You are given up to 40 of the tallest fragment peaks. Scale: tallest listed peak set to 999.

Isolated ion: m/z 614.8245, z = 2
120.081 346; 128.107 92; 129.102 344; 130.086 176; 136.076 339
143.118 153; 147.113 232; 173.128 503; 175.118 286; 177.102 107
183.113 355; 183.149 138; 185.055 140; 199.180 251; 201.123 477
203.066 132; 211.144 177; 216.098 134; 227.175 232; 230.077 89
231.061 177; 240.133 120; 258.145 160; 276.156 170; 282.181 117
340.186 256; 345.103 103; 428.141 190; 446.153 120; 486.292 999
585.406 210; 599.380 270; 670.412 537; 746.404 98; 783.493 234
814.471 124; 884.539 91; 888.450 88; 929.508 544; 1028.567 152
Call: DDNTLALPLEK
Posterior probability: 99%
Monoisotopic mass: 1227.6347 Da | Mass error: -0.2 ppm | Explained intensity: 46% | Backbone bonds with an ion: 8 of 10 | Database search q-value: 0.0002 | Source protein: Olfactomedin-4 (si:ch211-194m7.8, A0A1S3KM81) | Position in protein: 416-426 | Taxon: Salmo salar | Order not shown by the fragments: P8-L9
Peaks accounted for: y1 at 147.11; y2 at 276.16; y4 at 486.29; y5 at 599.38; y6 at 670.41; y7 at 783.49; y8 at 884.54; b2 at 231.06; b3 at 345.10; b4 at 446.15; y1-H2O at 129.10; y1-NH3 at 130.09; y2-H2O at 258.15; b4-H2O at 428.14; a2 at 203.07; internal ALP at 282.18; internal PLE at 340.19

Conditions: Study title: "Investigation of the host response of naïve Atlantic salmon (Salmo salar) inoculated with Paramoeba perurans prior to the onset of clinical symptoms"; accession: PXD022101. The sample originates from Salmo salar. Sample conditions: material: blood serum. Digestion enzyme: trypsin. The measurements used Q Exactive as the mass spectrometer and HCD for fragmentation.